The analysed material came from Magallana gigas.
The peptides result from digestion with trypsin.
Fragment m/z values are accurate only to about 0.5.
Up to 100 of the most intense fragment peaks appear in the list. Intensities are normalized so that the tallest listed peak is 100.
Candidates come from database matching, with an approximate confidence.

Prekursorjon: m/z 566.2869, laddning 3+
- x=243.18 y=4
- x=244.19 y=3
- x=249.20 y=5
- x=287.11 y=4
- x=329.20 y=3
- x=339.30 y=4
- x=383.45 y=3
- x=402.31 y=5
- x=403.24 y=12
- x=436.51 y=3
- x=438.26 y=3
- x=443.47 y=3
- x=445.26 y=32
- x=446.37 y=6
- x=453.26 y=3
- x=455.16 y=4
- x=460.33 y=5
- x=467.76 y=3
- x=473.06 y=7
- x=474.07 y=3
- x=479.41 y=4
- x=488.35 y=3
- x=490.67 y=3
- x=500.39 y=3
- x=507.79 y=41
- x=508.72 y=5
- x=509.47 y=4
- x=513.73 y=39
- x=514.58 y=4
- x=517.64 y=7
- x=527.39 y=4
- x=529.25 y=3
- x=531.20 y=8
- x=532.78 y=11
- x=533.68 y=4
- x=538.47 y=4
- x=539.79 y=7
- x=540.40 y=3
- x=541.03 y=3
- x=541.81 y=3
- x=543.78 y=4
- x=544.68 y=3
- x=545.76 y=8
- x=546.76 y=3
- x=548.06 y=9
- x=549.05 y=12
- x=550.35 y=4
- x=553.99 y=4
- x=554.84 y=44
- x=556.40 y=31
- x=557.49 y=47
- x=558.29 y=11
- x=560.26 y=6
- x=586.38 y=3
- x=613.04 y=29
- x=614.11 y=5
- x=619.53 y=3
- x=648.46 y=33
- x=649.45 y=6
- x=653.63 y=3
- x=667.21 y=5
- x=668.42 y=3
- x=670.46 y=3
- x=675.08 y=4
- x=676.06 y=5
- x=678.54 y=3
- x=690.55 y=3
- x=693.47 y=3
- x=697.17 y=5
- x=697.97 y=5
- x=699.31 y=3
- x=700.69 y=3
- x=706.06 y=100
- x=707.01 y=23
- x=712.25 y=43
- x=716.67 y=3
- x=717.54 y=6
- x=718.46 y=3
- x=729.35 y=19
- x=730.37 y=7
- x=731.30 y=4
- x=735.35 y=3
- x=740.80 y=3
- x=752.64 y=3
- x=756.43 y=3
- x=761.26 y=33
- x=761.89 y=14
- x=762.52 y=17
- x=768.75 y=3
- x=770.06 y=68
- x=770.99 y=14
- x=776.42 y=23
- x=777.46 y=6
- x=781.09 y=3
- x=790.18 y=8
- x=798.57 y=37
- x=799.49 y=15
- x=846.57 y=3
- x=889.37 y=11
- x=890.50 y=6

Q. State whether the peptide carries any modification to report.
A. None.

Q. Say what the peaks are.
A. 287.11 -> b3, 460.33 -> y4, 513.73 -> y13³⁺, 532.78 -> y14³⁺, 545.76 -> b10-H2O²⁺, 554.84 -> b10²⁺, 556.40 -> y9²⁺, 586.38 -> b6, 613.04 -> y10²⁺, 648.46 -> y11²⁺, 706.06 -> y12²⁺, 770.06 -> y13²⁺, 798.57 -> y14²⁺

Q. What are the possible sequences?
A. TGQDAIHQEQELVTK (99%)

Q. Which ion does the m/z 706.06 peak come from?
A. Ion: y12²⁺. m/z: 706.06. Corresponds to the last 12 residues (DAIHQEQELVTK), charge 2+.

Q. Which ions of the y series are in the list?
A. y4, y9, y10, y11, y12, y13 and y14.

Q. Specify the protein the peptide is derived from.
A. Ribosome-binding protein 1 (CGI_10004563, K1PHS4), residues 1000 to 1014 (shared; other genes: 4).

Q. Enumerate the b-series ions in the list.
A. b3, b6 and b10.